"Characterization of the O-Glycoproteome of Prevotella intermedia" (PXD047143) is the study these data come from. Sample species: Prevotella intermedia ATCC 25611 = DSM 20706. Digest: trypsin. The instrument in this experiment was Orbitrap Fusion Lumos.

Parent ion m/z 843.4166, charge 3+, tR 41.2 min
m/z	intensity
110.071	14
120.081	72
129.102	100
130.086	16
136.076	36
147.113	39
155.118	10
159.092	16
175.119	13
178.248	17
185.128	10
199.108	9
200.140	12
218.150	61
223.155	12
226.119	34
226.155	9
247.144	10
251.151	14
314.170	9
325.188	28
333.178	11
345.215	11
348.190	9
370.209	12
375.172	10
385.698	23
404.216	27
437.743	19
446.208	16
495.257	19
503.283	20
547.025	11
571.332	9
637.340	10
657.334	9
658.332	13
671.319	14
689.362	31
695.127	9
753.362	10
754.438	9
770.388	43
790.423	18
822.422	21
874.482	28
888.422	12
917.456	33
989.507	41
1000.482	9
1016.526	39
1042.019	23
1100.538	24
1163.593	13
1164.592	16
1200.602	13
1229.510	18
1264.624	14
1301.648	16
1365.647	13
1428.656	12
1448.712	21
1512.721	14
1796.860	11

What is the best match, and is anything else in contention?
KMDAPQVFVFTM(ox)QN(deam)GKWVADAK (confident)

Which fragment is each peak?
{"147.113": "y_1", "218.150": "y_2", "333.178": "y_3", "404.216": "y_4", "503.283": "y_5", "689.362": "y_6", "874.482": "y_8", "437.743": "y_8^2", "989.507": "y_9", "495.257": "y_9^2", "1365.647": "y_12", "1512.721": "y_13", "1042.019": "y_18^2", "375.172": "b_3", "446.208": "b_4", "671.319": "b_6", "770.388": "b_7", "385.698": "b_7^2", "917.456": "b_8", "1016.526": "b_9", "1163.593": "b_10", "129.102": "y_1-H2O", "130.086": "y_1-NH3", "200.140": "y_2-H2O", "1100.538": "y_10-NH3", "1200.602": "y_11-CH4SO", "1301.648": "y_12-CH4SO", "1448.712": "y_13-CH4SO", "753.362": "b_7-NH3", "1264.624": "prec^2", "226.119": "internal PQ", "247.144": "internal VF", "325.188": "internal PQV", "348.190": "internal VFT", "120.081": "immonium F", "159.092": "immonium W", "1164.592": "b_10 isotope"}

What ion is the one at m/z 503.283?
The identity of the m/z 503.283 peak is y_5: the last 5 residues (VADAK), charge 1+.